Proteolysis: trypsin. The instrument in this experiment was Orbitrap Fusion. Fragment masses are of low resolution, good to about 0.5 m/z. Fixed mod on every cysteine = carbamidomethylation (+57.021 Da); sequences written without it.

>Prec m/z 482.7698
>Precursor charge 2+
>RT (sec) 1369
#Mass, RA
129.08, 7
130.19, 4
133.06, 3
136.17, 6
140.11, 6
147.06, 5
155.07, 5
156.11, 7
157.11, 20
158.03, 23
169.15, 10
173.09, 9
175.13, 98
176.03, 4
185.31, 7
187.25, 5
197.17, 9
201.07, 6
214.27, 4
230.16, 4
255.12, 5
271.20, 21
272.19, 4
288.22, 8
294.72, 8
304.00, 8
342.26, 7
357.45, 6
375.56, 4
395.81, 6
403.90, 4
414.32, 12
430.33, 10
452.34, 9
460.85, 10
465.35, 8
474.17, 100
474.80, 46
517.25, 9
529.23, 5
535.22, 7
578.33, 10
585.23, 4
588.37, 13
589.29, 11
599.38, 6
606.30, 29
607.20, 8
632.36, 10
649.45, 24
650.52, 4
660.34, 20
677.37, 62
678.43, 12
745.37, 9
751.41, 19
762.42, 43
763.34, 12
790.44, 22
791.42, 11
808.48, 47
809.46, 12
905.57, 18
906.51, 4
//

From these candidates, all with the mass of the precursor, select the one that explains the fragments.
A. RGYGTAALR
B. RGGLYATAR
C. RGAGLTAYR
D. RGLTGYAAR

Option: A; peptide: RGYGTAALR. The number of matched b and y ions is 14 for A, 7 for B, 7 for C and 6 for D.

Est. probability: 0.99
Identified fragments: 474.17 precursor-H2O^2 | 175.13 y1 | 677.37 b7 | 808.48 y8 | 762.42 a8 | 606.30 b6 | 158.03 y1-NH3 | 790.44 b8 | 271.20 y2-NH3 | 660.34 b7-NH3 | 157.11 y1-H2O | 751.41 y7 | 588.37 y6 | 809.46 y8 13C | 678.43 b7 13C | 578.33 a6 | 430.33 y4 | 517.25 b5-H2O | 197.17 b2-NH3 | 607.20 b6 13C | 288.22 y2 | 129.08 a1 | 535.22 b5 | 342.26 y3-NH3 | 136.17 immonium Y | 214.27 b2